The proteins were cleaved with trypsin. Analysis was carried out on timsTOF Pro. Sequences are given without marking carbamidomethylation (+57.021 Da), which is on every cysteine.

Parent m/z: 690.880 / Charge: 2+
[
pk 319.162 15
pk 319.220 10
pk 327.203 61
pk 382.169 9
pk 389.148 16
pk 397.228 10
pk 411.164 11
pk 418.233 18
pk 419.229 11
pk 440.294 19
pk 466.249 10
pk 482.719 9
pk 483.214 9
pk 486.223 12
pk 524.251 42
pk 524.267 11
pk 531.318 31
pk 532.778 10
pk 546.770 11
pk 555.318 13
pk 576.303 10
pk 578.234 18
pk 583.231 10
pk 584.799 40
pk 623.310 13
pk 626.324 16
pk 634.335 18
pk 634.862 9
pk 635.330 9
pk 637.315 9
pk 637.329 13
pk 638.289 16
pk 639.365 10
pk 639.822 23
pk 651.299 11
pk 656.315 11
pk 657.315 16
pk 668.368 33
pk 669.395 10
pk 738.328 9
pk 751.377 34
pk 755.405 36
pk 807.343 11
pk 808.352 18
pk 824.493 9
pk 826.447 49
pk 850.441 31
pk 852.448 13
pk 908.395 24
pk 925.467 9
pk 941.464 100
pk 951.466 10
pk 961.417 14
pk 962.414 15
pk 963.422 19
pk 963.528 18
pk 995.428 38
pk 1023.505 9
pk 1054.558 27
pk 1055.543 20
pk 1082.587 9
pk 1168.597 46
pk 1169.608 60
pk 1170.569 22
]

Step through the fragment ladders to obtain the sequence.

The precursor m/z of 690.880 at charge 2+ translates to a neutral mass of 1379.745 Da.

The y-ion series, read from the C-terminus, with a start of 19.018 (water plus a proton):
y? 319.162: +300.144 = a gap (residues unknown)
y? 418.233: +99.071 = V
y? 531.318: +113.085 = L/I
y? 668.368: +137.050 = H
y? 755.405: +87.037 = S
y? 826.447: +71.042 = A
y? 941.464: +115.017 = D
y? 1054.558: +113.094 = L/I
y? 1168.597: +114.039 = N
Subtract the last y ion from the whole peptide (MH+): 212.16 = possibly L/I + V (order not shown)

b series, reading in from the N-terminus, initial value a proton (1.007):
b? 327.203: +326.196 = a gap (residues unknown)
b? 440.294: +113.091 = L/I
b? 555.318: +115.024 = D
b? 850.441: +295.123 = a gap (residues unknown)
b? 963.528: +113.087 = L/I

Reading, N- to C-terminus: {212.16}NLDASHLV{300.144} (unresolved stretches are given as masses). Read L as L or I.

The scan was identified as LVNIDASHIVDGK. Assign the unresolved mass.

The gap of 212.16 is LV, calculated 212.152.
The gap of 300.144 is DGK, calculated 300.143.
The whole peptide comes to 1379.741 Da, against 1379.745 measured.

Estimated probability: 0.99
Matched peaks: 319.162 is y3 | 327.203 is b3 | 411.164 is int(DASH) | 418.233 is y4 | 440.294 is b4 | 531.318 is y5 | 555.318 is b5 | 584.799 is y11(2+) | 634.335 is y12(2+) | 668.368 is y6 | 755.405 is y7 | 826.447 is y8 | 850.441 is b8 | 941.464 is y9 | 963.528 is b9 | 1054.558 is y10 | 1168.597 is y11 | 1169.608 is y11+i